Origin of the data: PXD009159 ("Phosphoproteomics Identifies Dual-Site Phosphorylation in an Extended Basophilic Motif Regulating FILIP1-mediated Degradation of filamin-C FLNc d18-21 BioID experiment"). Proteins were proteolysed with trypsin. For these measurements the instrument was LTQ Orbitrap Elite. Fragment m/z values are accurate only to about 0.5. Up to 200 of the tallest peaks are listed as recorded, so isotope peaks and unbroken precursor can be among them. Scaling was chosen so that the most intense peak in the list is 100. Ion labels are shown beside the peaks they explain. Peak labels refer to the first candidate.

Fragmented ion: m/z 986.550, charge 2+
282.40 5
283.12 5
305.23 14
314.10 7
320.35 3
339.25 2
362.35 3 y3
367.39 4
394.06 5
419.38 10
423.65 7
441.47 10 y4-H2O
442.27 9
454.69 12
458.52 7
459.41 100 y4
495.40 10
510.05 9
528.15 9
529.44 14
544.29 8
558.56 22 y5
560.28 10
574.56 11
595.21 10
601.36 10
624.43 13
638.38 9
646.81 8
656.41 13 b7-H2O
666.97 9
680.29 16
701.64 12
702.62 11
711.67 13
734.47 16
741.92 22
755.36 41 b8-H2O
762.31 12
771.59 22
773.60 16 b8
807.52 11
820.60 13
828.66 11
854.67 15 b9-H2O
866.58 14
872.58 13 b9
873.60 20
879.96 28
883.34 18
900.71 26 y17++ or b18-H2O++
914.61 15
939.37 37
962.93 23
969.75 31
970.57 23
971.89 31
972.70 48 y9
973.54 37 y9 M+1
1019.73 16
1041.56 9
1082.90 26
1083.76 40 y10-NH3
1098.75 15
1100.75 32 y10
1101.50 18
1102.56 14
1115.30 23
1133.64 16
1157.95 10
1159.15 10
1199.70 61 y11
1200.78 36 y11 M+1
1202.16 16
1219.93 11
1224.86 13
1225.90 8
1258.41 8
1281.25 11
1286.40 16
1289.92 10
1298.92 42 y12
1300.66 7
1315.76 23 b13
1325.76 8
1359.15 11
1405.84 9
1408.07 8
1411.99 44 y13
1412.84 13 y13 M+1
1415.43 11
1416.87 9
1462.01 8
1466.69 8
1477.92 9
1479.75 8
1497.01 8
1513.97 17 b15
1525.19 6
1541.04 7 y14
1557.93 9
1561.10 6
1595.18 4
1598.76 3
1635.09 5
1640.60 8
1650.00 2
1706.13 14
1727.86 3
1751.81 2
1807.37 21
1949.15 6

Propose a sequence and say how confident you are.
ATSTAELVVQGEEVVPAK[Label:13C(6)15N(2)]K[Label:13C(6)15N(2)] 99%

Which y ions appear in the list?
y3, y4, y5, y9, y10, y11, y12, y13 and y14.